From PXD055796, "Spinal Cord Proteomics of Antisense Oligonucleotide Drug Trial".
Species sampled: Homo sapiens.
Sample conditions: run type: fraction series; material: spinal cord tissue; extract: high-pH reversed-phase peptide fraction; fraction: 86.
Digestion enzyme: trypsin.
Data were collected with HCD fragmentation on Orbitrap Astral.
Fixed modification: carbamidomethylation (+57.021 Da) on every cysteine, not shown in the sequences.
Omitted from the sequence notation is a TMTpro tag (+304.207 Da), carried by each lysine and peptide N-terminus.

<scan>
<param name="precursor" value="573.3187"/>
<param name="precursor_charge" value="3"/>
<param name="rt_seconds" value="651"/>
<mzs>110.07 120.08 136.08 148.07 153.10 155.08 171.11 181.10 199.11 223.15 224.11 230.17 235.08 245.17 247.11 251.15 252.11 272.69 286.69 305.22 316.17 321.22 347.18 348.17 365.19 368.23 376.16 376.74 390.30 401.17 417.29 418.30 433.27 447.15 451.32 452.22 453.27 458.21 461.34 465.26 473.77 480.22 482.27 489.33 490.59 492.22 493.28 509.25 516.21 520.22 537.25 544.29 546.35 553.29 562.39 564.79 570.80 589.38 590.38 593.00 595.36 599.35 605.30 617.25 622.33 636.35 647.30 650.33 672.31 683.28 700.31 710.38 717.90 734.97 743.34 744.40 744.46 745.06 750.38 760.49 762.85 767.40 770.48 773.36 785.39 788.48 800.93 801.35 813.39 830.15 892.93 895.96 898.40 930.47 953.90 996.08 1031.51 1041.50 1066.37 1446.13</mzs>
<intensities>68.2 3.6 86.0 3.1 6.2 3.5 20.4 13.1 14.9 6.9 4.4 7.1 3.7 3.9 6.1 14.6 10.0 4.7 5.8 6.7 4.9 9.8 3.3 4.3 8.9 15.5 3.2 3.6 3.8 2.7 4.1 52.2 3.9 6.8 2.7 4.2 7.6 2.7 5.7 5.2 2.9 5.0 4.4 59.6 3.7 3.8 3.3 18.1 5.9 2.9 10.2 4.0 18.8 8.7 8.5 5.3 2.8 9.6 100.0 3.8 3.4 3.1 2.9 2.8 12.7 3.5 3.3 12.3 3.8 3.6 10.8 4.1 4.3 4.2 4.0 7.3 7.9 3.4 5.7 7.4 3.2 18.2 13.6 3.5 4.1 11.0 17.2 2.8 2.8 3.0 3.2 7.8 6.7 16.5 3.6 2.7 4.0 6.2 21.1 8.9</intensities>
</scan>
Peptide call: LATPTYGDLNHLV (confidence 0.99)
PTMs: only the fixed ones | Chemical formula: C72[13C]7H125N17[15N]2O23 | Theoretical neutral mass: 1716.9371 Da | Error: -1.7 ppm | Matched intensity: 62% | Backbone bonds with an ion: 12 of 12 | From protein: Tubulin beta-3 chain (TUBB3, Q13509) | Protein positions: 217-229 | Organism: Homo sapiens | Observed mass: 1716.934 Da | Order not fixed by the main ion series: none
Fragment assignments:
110.07  imm. H
136.08  imm. Y
171.11  int. TP-CO
181.10  int. TP-H2O
199.11  int. TP
223.15  int. HL-CO
224.11  int. NH-CO
251.15  int. HL
252.11  int. NH
347.18  y6-NH3++
365.19  int. LNH
368.23  y3
390.30  a1
418.30  b1
461.34  a2
480.22  int. DLNH
482.27  y4
489.33  b2
562.39  a3
564.79  y10++
590.38  b3
595.36  y5
647.30  int. PTYGDL
710.38  y6
744.40  b11++
750.38  y7-NH3
760.49  a5
767.40  y7
770.48  b5-H2O
788.48  b5
800.93  b12++
930.47  y8
1031.51  y9